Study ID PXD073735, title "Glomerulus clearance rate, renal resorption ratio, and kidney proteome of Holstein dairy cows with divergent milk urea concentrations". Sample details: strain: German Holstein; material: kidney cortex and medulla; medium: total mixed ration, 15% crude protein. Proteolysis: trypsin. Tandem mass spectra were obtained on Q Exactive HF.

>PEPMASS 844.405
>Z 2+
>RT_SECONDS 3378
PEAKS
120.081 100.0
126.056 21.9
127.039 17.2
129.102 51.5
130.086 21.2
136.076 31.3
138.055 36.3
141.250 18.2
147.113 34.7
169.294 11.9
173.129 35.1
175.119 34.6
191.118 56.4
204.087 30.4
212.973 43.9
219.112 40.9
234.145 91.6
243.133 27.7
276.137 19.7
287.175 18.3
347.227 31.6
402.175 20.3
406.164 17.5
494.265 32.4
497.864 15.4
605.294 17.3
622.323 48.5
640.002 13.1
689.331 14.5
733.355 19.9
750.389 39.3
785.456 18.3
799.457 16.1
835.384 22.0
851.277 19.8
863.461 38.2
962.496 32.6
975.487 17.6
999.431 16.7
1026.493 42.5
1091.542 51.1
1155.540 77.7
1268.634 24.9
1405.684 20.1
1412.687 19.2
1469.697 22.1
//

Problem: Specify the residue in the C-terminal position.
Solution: Residue: lysine (K).

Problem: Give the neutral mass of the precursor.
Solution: First m/z − 1.00728, then × 2: 1686.795 Da.

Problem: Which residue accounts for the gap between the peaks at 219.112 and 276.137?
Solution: They sit 57.025 apart, and that matches glycine (G) (residue mass 57.021).

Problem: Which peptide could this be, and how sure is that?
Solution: FAGGSLEM(+31.99)LQQM(+15.99)ISK
Reliability: 90%

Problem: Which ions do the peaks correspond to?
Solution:
Imm-F: 120.081
y1-H2O: 129.102
y1-NH3: 130.086
y1: 147.113
a2: 191.118
b2: 219.112
y2: 234.145
internal LE: 243.133
b3: 276.137
y3: 347.227
b5-H2O: 402.175
internal LEM(+31.99): 406.164
y4: 494.265
y5-NH3: 605.294
y5: 622.323
y6-NH3: 733.355
y6: 750.389
y7: 863.461
y8-CH4SO: 962.496
y8: 1026.493
y9-CH4SO: 1091.542
y9: 1155.540
y10: 1268.634
y12: 1412.687
y13: 1469.697

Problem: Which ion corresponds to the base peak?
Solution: At m/z 120.081: Imm-F, corresponding to the immonium ion of phenylalanine.